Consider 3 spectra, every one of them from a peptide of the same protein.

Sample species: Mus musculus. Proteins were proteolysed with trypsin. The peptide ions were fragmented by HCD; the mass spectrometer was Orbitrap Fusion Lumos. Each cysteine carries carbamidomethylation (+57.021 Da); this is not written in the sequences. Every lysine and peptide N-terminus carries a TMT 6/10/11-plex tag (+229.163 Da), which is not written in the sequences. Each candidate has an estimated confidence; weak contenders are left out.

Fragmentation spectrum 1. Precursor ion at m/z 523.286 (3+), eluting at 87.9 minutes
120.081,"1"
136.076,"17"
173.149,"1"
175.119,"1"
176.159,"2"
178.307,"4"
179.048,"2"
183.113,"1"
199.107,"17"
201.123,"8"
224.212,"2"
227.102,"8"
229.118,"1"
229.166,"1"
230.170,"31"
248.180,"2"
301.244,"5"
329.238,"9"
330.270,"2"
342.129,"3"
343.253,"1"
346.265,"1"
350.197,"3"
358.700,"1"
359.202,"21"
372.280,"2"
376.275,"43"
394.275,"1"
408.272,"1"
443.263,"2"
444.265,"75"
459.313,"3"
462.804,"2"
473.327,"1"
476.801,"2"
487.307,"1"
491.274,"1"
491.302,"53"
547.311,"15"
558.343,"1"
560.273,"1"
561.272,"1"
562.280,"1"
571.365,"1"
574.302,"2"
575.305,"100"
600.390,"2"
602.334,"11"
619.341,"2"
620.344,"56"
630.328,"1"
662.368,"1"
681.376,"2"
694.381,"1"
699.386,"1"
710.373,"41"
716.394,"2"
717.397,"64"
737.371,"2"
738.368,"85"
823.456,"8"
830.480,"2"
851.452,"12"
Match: VDMYLPEDK
Assignment confidence: very high, 99%
Fragment matches: 376.275 -> y(1), 491.302 -> y(2), 620.344 -> y(3), 717.397 -> y(4), 359.202 -> y(4)++, 830.480 -> y(5), 329.238 -> b(1), 444.265 -> b(2), 575.305 -> b(3), 738.368 -> b(4), 851.452 -> b(5), 602.334 -> y(3)-H2O, 699.386 -> y(4)-H2O, 350.197 -> y(4)-H2O++, 301.244 -> a(1), 547.311 -> a(3), 710.373 -> a(4), 823.456 -> a(5), 199.107 -> internal PE-CO, 227.102 -> internal PE, 342.129 -> internal PED, 136.076 -> immonium Y, 230.170 -> cleaved tag

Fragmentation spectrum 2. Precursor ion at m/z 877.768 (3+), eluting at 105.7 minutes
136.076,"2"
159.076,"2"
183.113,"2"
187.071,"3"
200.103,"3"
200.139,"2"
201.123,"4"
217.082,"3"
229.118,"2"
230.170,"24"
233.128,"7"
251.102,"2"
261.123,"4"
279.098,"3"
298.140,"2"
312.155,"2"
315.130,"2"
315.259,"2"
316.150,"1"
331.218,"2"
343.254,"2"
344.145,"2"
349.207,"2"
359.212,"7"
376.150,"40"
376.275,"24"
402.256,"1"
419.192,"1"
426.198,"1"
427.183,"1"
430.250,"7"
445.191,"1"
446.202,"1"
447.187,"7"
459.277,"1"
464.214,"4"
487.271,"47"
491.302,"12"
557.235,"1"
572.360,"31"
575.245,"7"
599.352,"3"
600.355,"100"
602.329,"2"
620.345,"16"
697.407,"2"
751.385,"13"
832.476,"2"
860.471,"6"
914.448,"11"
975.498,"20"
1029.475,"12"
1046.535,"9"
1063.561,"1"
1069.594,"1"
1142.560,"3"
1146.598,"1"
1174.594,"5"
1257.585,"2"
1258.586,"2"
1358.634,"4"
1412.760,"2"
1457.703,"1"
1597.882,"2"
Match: EAGIPYDAQVTDIDYMEDK
Assignment confidence: very high, 99%
Fragment matches: 376.275 -> y(1), 491.302 -> y(2), 620.345 -> y(3), 751.385 -> y(4), 914.448 -> y(5), 1029.475 -> y(6), 1142.560 -> y(7), 1257.585 -> y(8), 1358.634 -> y(9), 1457.703 -> y(10), 359.212 -> b(1), 430.250 -> b(2), 487.271 -> b(3), 600.355 -> b(4), 697.407 -> b(5), 860.471 -> b(6), 975.498 -> b(7), 1046.535 -> b(8), 1174.594 -> b(9), 602.329 -> y(3)-H2O, 331.218 -> a(1), 402.256 -> a(2), 459.277 -> a(3), 572.360 -> a(4), 832.476 -> a(6), 1146.598 -> a(9), 159.076 -> internal DA-CO, 183.113 -> internal VT-H2O, 187.071 -> internal DA, 200.103 -> internal AQ, 201.123 -> internal VT, 217.082 -> internal TD, 229.118 -> internal DI, 233.128 -> internal PY-CO, 251.102 -> internal YD-CO, 261.123 -> internal PY, 279.098 -> internal YD, 298.140 -> internal VTD-H2O, 315.130 -> internal DAQ, 316.150 -> internal VTD, 344.145 -> internal DID, 376.150 -> internal PYD, 445.191 -> internal TDID, 447.187 -> internal PYDA, 575.245 -> internal PYDAQ, 136.076 -> immonium Y, 230.170 -> cleaved tag, 1258.586 -> y(8) isotope

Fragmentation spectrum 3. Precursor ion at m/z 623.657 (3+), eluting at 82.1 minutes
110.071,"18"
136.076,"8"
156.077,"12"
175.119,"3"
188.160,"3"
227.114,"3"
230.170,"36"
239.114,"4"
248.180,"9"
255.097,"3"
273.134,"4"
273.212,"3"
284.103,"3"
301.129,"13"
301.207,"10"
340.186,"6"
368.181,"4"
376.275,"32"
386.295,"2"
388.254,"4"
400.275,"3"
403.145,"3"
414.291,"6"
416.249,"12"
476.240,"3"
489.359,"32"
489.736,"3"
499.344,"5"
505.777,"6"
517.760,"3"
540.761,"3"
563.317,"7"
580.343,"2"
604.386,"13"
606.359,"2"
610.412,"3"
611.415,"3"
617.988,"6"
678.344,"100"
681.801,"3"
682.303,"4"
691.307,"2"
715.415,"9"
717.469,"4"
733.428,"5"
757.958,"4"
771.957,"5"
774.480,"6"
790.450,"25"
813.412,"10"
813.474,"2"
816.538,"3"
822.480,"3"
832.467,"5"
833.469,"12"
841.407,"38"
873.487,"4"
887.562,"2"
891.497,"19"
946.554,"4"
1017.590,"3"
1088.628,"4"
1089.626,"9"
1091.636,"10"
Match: WFDYHTGEDIK
Assignment confidence: very high, 99%
Fragment matches: 376.275 -> y(1), 489.359 -> y(2), 604.386 -> y(3), 733.428 -> y(4), 790.450 -> y(5), 891.497 -> y(6), 416.249 -> b(1), 563.317 -> b(2), 678.344 -> b(3), 841.407 -> b(4), 489.736 -> b(5)++, 715.415 -> y(4)-H2O, 873.487 -> y(6)-H2O, 505.777 -> y(7)-H2O++, 681.801 -> b(9)-H2O++, 388.254 -> a(1), 813.412 -> a(4), 239.114 -> internal HT, 273.134 -> internal YH-CO, 301.129 -> internal YH, 403.145 -> internal TGED, 110.071 -> immonium H, 136.076 -> immonium Y, 230.170 -> cleaved tag, 682.303 -> b(9)-H2O++ isotope

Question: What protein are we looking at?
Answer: Sucrase-isomaltase, intestinal (Sis, F8VQM5).